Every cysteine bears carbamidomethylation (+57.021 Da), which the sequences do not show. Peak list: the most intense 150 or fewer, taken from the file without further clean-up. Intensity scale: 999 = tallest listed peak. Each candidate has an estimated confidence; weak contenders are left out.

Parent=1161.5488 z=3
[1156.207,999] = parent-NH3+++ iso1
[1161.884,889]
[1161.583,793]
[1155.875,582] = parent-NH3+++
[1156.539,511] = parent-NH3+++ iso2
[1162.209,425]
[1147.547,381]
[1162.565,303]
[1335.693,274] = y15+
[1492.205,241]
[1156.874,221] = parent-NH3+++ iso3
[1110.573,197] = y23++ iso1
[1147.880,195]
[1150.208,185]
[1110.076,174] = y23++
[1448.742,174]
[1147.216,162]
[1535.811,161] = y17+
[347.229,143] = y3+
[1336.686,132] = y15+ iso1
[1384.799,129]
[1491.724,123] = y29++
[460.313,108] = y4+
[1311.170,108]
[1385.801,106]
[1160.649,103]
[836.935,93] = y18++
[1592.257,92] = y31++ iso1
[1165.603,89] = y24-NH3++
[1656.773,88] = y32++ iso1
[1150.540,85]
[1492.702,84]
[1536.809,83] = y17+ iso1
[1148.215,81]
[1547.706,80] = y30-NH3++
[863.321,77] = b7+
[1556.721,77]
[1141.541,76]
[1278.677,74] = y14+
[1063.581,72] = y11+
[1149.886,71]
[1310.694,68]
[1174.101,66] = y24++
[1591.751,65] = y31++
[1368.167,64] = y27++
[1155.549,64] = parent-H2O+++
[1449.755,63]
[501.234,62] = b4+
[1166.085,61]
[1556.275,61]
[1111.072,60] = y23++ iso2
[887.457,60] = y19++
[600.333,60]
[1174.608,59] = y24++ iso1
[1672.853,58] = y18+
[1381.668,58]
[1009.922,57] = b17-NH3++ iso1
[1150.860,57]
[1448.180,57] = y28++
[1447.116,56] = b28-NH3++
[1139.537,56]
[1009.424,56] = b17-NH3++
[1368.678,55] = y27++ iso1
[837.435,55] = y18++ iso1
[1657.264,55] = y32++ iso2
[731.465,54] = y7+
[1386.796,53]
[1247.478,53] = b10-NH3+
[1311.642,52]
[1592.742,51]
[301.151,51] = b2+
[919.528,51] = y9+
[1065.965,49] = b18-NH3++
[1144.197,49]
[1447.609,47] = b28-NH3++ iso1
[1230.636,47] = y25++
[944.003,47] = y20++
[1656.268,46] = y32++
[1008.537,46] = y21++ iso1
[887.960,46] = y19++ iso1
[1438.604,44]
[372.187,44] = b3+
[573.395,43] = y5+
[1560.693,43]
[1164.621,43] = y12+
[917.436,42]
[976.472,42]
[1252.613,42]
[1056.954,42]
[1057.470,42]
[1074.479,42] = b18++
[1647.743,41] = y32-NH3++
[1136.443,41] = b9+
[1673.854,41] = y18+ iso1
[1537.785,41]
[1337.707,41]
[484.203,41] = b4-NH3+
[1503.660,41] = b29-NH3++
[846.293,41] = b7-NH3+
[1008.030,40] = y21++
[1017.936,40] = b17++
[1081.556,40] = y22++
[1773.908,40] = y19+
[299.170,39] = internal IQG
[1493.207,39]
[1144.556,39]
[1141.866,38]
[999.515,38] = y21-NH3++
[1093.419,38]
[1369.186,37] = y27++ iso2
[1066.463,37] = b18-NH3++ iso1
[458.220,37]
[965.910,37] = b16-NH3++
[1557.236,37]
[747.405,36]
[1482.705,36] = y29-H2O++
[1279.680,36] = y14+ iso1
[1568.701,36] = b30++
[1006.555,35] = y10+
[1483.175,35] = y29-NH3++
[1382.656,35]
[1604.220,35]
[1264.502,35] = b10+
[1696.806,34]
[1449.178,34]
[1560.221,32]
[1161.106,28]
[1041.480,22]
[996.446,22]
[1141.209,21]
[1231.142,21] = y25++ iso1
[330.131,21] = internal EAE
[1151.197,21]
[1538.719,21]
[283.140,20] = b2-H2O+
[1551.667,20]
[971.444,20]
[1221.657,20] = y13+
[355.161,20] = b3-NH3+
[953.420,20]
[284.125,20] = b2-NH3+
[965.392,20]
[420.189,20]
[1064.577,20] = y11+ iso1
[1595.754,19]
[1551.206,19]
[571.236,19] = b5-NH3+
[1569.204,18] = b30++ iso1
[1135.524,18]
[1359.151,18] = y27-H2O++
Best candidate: [Carbamyl]-KEAESCDCIQGFQLTHSLGGGTGSGMGTLLISK, 0.40; [Carbamyl]-KEAESCDCLQGFQLTHSLGGGTGSGMGTLLISK, 0.40; K[Carbamyl]EAESCDCIQGFQLTHSLGGGTGSGMGTLLISK, 0.05

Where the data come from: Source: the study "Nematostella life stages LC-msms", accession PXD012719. Sampled organism(s): Nematostella vectensis. Eggs dejellied with cysteine; lysis in 8 M urea/ammonium bicarbonate, DTT/iodoacetamide, trypsin digestion, C18 StageTip desalting; nanoUHPLC 180-min gradient on 50 cm PepMap C18, Q Exactive Plus, data-dependent top-15 HCD. Proteins were cut into peptides with trypsin. Ions fragmented via HCD.